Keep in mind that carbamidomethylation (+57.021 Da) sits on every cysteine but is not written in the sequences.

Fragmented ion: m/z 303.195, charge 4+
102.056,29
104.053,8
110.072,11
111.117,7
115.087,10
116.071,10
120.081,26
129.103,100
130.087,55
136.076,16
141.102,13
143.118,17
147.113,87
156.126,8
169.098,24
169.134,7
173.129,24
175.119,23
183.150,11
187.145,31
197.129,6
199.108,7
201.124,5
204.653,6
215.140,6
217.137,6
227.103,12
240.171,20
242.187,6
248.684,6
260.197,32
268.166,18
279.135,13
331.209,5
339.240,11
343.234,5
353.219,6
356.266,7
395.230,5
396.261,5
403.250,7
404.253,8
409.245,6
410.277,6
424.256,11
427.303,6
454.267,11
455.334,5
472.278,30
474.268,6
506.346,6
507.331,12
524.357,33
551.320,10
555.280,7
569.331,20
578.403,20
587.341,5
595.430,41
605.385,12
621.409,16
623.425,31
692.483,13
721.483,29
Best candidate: KKVPAVPETLK
Estimated confidence: 99%
Modified residues: none
Chemical formula: C56H100N14O15
From protein: Large ribosomal subunit protein uL30 (Rpl7, P14148)
Location: 31-41
Neutral mass: 1208.751 Da
Labelled peaks:
129.103 b_2++
147.113 y_1
130.087 y_1-NH3
595.430 a_6
524.357 b_5
260.197 y_2
623.425 b_6
187.145 TL-CO internal
472.278 y_4-H2O
102.056 imm E
169.098 PA internal
240.171 b_2-NH3
569.331 y_5-H2O
268.166 VPA internal
141.102 PA-CO internal
227.103 PE internal
507.331 b_5-NH3
605.385 precursor++
339.240 b_3-NH3
169.134 VP-CO internal
356.266 b_3
199.108 PE-CO internal
197.129 VP internal
215.140 TL internal
242.187 y_2-H2O
506.346 b_5-H2O
396.261 KVPA internal
343.234 y_3-H2O
587.341 y_5

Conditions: This sample is of Mus musculus origin. Proteolysis: trypsin. Acquisition instrument: Q Exactive HF. Peaks come from MaxQuant's processed lists, in which most multiply charged fragments are given as 1+.